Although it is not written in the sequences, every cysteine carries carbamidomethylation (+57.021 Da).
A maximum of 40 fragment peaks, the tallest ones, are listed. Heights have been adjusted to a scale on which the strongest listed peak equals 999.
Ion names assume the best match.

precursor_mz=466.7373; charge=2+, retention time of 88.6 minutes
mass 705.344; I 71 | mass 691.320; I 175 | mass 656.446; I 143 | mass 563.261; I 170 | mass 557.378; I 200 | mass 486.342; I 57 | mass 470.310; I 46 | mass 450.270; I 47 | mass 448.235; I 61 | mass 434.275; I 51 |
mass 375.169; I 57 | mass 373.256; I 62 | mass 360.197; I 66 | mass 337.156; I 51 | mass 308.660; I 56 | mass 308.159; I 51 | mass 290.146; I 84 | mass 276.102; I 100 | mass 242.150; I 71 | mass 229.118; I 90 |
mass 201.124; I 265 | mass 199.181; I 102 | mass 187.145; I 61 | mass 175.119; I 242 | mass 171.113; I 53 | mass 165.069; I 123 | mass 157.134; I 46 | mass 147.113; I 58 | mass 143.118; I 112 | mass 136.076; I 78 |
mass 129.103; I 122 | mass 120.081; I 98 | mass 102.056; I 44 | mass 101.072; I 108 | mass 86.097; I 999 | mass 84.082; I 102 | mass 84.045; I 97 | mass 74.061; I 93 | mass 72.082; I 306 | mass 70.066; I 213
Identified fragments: y1 175.119, y3 448.235, y4 563.261, y5 691.320, b3 242.150, y5-18^2+ 337.156, a2 101.072, imm. Q-17 84.045, imm. L/I 86.097
Peptide call: AGLQDCLR
Match confidence: 0.98
Molecular formula: C37H65N13O13S; Matched intensity: 39%; Precursor neutral mass: 931.460 Da; Order not fixed by the main ion series: A1-L3, C6-L7
Another precursor seems to contribute: M(+15.99)QVAIVVR, 2+, precursor 466.28. Ions: b2 276.102, y3 373.256, b3 375.169, y4 486.342, y5 557.378, y6 656.446

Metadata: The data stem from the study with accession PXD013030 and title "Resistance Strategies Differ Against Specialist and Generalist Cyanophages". Conditions of this sample: organism: Synechococcus; treatment: cyanophage infection. Digestion enzyme: trypsin. Instrument used: Q Exactive. Fragmentation used: HCD.